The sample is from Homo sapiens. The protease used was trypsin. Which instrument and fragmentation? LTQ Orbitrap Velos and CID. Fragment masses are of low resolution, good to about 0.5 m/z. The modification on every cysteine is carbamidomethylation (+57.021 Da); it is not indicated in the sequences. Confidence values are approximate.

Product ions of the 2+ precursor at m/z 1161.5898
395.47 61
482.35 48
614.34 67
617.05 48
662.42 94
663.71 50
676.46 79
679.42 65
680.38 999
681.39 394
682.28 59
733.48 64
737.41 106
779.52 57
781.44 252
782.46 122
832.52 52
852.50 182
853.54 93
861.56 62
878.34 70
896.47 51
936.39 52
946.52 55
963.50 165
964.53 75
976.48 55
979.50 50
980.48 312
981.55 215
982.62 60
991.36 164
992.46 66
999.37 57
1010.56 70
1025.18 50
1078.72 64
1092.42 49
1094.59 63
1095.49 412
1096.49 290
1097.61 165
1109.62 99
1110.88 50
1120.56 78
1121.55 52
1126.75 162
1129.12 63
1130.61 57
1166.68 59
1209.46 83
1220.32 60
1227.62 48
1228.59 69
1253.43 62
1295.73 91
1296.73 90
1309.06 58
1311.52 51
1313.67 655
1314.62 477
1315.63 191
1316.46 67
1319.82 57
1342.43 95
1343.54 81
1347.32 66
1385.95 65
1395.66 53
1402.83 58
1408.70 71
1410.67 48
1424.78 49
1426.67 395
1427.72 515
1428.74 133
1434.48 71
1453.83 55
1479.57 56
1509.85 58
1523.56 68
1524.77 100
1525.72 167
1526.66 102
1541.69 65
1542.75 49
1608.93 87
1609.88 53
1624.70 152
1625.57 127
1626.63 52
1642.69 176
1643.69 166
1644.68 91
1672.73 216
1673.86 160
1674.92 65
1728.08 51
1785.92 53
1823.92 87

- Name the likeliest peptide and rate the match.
  1) GAGSYTIM(+15.99)VLFADQATPTSPIR(+10.01): confident

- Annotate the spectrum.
  482.35 is y4, 680.38 is y6, 681.39 is y6 13C, 781.44 is y7, 782.46 is y7 13C, 852.50 is y8, 853.54 is y8 13C, 878.34 is b9-H2O, 896.47 is b9, 963.50 is y9-NH3, 964.53 is y9-NH3 13C, 980.48 is y9, 981.55 is y9 13C, 991.36 is b10-H2O, 1095.49 is y10, 1096.49 is y10 13C, 1166.68 is y11, 1209.46 is b12-H2O, 1227.62 is b12, 1313.67 is y12, 1314.62 is y12 13C, 1342.43 is b13, 1343.54 is b13 13C, 1408.70 is y13-H2O, 1426.67 is y13, 1523.56 is b15-H2O, 1525.72 is y14, 1526.66 is y14 13C, 1541.69 is b15, 1542.75 is b15 13C, 1624.70 is b16-H2O, 1625.57 is b16-H2O 13C, 1642.69 is b16, 1643.69 is b16 13C, 1672.73 is y15, 1673.86 is y15 13C, 1785.92 is y16

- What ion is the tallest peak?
  Ion: y6. m/z: 680.38. Corresponds to the last 6 residues (PTSPIR), charge 1+.

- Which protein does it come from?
  Filamin-A (FLNA, P21333), residues 842 to 863.